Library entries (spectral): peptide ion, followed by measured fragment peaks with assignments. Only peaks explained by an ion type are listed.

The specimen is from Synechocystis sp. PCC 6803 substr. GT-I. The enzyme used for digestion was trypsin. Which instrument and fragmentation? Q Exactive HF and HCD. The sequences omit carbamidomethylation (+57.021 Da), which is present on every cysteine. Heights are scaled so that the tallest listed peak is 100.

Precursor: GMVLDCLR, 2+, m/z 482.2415
72.082:86.9 (immonium V)
86.097:100.0 (immonium L/I)
104.053:25.9 (immonium M)
158.092:2.1 (y1-NH3)
161.075:69.9 (a2)
175.119:21.1 (y1)
185.165:25.2 (internal-VL-CO)
189.069:76.0 (b2)
213.159:8.6 (internal-VL)
271.177:1.5 (y2-NH3)
276.065:1.4 (internal-DC)
288.138:21.5 (b3)
288.203:4.3 (y2)
328.188:1.5 (internal-VLD)
338.675:2.0 (y5++)
389.147:2.0 (internal-LDC)
431.207:1.9 (y3-NH3)
448.234:35.5 (y3)
546.232:2.3 (y4-NH3)
563.261:76.0 (y4)
676.345:92.1 (y5)
775.414:41.8 (y6)
Chance of being right: 99%

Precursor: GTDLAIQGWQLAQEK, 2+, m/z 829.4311
129.102:11.3 (y1-H2O)
141.066:9.5 (b2-H2O)
147.113:14.7 (y1)
157.134:12.5 (internal-LA-CO)
185.128:19.6 (internal-LA)
201.124:11.0 (internal-DL-CO)
229.118:8.9 (internal-DL)
230.114:34.8 (internal-QE-CO)
242.150:13.4 (internal-IQ)
256.093:36.0 (b3-H2O)
258.109:8.3 (internal-QE)
258.145:15.6 (y2-H2O)
274.103:46.8 (b3)
276.156:9.0 (y2)
299.172:17.1 (internal-IQG)
300.155:23.8 (internal-DLA)
359.191:15.0 (a4)
386.203:13.6 (y3-H2O)
387.187:42.8 (b4)
404.214:11.9 (y3)
430.230:31.3 (a5)
440.214:23.9 (b5-H2O)
458.225:57.2 (b5)
475.252:37.1 (y4)
553.298:12.2 (b6-H2O)
571.307:14.0 (b6)
588.337:25.8 (y5)
699.367:16.1 (b7)
716.393:18.5 (y6)
902.471:21.2 (y7)
959.495:100.0 (y8)
1069.542:15.8 (y9-H2O)
1070.530:44.8 (b10)
1087.554:71.1 (y9)
1200.638:64.3 (y10)
1271.674:45.7 (y11)
Chance of being right: 99%

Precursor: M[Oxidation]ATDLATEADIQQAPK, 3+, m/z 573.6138
129.102:15.2 (y1-H2O)
130.086:12.5 (y1-NH3)
147.113:24.9 (y1)
155.081:18.0 (b2-CH4SO)
173.093:10.9 (internal-AT)
187.072:11.1 (internal-AD)
191.085:16.0 (a2)
203.103:21.1 (internal-TE-CO)
213.087:18.9 (internal-TE-H2O)
217.082:9.1 (internal-TD)
219.080:31.7 (b2)
226.155:18.9 (y2-H2O)
231.098:30.0 (internal-TE)
242.150:10.7 (internal-IQ)
244.166:100.0 (y2)
257.125:17.3 (internal-QQ)
315.203:43.8 (y3)
320.128:9.2 (b3)
328.163:11.2 (internal-QQA)
342.706:9.1 (y6++)
401.205:10.3 (internal-ATDL)
426.234:16.3 (y4-NH3)
435.155:37.4 (b4)
443.261:33.7 (y4)
484.242:15.0 (b5-CH4SO)
520.244:18.0 (a5)
530.228:12.5 (b5-H2O)
548.239:57.2 (b5)
554.293:29.4 (y5-NH3)
555.276:22.8 (b6-CH4SO)
571.320:70.3 (y5)
601.265:20.8 (b6-H2O)
619.276:39.3 (b6)
684.404:51.0 (y6)
702.313:40.7 (b7-H2O)
720.323:16.6 (b7)
799.431:92.0 (y7)
831.358:11.1 (b8-H2O)
849.367:11.1 (b8)
853.441:9.8 (y8-NH3)
870.469:80.7 (y8)
999.511:25.9 (y9)
1035.430:19.9 (b10)
1100.556:9.7 (y10)
Chance of being right: 99%